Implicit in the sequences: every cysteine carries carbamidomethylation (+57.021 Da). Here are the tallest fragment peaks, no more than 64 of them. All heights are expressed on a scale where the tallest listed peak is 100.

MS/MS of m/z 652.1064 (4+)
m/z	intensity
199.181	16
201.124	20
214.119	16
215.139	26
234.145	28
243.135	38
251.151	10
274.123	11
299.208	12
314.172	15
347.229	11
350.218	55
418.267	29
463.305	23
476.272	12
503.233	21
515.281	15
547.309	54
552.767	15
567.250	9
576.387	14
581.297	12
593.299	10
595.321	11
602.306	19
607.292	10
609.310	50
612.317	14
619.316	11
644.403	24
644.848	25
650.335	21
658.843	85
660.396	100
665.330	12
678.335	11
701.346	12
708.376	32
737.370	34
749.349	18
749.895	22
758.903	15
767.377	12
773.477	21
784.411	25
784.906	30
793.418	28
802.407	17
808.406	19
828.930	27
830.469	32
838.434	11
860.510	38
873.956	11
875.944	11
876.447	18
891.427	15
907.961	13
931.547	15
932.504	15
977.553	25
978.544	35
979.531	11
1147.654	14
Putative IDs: {"IVHLLNDSHMGVVTSAASLIEALSK": "99%"}
Mods: none
Formula: C114H193N31O36S
Monoisotopic mass: 2604.3945 Da
Precursor error: +0.8 ppm
Intensity explained: 56%
Bonds covered: 16 of 24
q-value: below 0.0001
Neutral mass: 2604.396 Da
Peaks accounted for:
199.181	16	unknown
201.124	20	y4-NH3^2
214.119	16	unknown
215.139	26	int. IE-CO
234.145	28	y2
243.135	38	int. IE
251.151	10	int. HL
274.123	11	unknown
299.208	12	unknown
314.172	15	int. IEA
347.229	11	y3
350.218	55	b3
418.267	29	y4
463.305	23	b4
476.272	12	unknown
503.233	21	unknown
515.281	15	b9^2
547.309	54	y5
552.767	15	unknown
567.250	9	unknown
576.387	14	b5
581.297	12	unknown
593.299	10	unknown
595.321	11	unknown
602.306	19	unknown
607.292	10	unknown
609.310	50	b11^2
612.317	14	unknown
619.316	11	unknown
644.403	24	unknown
644.848	25	unknown
650.335	21	b12-NH3^2
658.843	85	b12^2
660.396	100	y6
665.330	12	unknown
678.335	11	unknown
701.346	12	unknown
708.376	32	b13^2
737.370	34	unknown
749.349	18	unknown
749.895	22	b14-H2O^2
758.903	15	b14^2
767.377	12	unknown
773.477	21	y7
784.411	25	unknown
784.906	30	unknown
793.418	28	b15-H2O^2
802.407	17	unknown
808.406	19	unknown
828.930	27	b16-H2O^2
830.469	32	unknown
838.434	11	unknown
860.510	38	y8
873.956	11	unknown
875.944	11	unknown
876.447	18	unknown
891.427	15	unknown
907.961	13	b18-H2O^2
931.547	15	y9
932.504	15	unknown
977.553	25	unknown
978.544	35	unknown
979.531	11	unknown
1147.654	14	unknown

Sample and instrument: The peptides come from proteins digested with trypsin. The peptide ions were fragmented by HCD.